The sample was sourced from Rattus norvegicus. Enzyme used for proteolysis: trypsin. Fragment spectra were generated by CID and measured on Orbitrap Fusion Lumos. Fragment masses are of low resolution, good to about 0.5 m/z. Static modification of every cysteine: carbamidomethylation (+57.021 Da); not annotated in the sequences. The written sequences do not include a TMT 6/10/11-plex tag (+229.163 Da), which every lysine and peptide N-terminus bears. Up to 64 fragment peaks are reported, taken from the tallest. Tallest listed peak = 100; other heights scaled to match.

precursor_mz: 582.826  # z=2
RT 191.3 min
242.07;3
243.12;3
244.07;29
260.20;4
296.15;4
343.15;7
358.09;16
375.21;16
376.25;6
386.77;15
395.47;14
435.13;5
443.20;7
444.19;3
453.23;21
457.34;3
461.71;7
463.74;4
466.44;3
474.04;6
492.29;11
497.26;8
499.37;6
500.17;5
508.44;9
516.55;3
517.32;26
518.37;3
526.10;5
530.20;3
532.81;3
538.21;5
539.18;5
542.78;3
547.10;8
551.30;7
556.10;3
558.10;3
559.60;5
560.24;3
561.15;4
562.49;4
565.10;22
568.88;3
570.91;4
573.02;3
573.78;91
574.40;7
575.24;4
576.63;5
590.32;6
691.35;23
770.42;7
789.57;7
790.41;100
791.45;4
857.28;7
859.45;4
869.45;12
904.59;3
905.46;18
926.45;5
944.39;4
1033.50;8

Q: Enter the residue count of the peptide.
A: It contains 8 residues.

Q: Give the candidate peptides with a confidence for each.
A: VNFTVDQI
Confidence in the match: 99%

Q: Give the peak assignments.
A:
b5: 790.41
precursor-H2O 2+: 573.78
b4: 691.35
b6: 905.46
y3: 375.21
y3-NH3: 358.09
b7: 1033.50
b2: 443.20
b3: 590.32
b5 isotope: 791.45
y2: 260.20
y2-NH3: 243.12
y2-H2O: 242.07